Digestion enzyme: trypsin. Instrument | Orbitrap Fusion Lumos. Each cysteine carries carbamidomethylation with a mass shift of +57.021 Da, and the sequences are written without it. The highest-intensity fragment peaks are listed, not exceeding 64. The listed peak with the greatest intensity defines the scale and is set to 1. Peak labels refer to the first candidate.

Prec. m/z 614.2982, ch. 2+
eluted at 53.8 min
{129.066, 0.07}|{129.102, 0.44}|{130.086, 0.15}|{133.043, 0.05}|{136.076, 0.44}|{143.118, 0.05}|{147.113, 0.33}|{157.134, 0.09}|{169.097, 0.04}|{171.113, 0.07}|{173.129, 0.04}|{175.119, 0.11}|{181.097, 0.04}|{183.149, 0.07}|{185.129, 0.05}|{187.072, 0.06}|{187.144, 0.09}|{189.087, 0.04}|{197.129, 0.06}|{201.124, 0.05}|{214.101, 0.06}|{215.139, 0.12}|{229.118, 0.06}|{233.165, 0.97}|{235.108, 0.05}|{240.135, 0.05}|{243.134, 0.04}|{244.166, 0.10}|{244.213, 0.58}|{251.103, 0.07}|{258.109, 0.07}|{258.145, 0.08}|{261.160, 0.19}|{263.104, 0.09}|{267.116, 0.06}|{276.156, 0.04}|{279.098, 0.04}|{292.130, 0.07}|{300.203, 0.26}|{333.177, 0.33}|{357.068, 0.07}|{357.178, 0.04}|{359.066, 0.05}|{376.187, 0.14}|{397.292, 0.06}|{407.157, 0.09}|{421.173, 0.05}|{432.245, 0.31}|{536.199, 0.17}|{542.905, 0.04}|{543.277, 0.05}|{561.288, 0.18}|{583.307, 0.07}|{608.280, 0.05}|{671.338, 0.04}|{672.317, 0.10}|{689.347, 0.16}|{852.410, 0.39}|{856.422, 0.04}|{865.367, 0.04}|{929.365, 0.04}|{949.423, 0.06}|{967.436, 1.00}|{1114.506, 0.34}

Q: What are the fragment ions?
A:
147.113	y1
276.156	y2
333.177	y3
432.245	y4
561.288	y5
689.347	y6
852.410	y7
967.436	y8
1114.506	y9
261.160	b2
376.187	b3
129.102	y1-H2O
130.086	y1-NH3
258.145	y2-H2O
543.277	y5-H2O
671.338	y6-H2O
672.317	y6-NH3
949.423	y8-H2O
233.165	a2
187.072	int(GE)
201.124	int(EV-CO)
229.118	int(EV)
235.108	int(FD-CO)
251.103	int(DY-CO)
258.109	int(QE)
263.104	int(FD)
279.098	int(DY)
292.130	int(YQ)
357.178	int(QEV)
407.157	int(DYQ)
421.173	int(YQE)
536.199	int(DYQE)
136.076	imm(Y)

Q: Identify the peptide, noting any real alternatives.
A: LFDYQEVGEK, probability 99%